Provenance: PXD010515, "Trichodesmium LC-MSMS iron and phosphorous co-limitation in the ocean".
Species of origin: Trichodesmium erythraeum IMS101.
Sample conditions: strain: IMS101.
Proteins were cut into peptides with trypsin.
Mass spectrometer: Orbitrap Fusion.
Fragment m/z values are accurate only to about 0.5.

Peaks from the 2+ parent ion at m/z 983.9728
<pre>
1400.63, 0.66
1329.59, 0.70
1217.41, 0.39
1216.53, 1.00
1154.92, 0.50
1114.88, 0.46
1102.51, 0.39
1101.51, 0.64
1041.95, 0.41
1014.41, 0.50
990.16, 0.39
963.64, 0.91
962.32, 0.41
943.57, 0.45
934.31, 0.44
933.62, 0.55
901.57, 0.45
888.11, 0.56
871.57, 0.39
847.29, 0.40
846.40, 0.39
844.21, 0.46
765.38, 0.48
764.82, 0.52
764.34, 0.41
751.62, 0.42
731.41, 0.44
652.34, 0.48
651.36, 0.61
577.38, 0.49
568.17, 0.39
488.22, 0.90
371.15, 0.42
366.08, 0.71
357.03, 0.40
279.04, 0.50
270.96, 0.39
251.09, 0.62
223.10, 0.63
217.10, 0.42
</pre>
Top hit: SYDTTALNSSYLYNQVK
Confidence: near certain, 99%
Modified residues: none; Bond coverage: 8 of 16; Source protein: Extracellular solute-binding protein, family 1 (Tery_4188, Q10X32); Protein's organism: Trichodesmium erythraeum; Stretches of unproven order: S1-Y2, A6-N8, S10-Y11, N14-K17
Peak identities: 223.10: a2, 251.09: b2, 366.08: b3, 488.22: y4, 568.17: b5, 651.36: y5, 764.34: y6, 1014.41: y8, 1101.51: y9, 1102.51: y9 isotope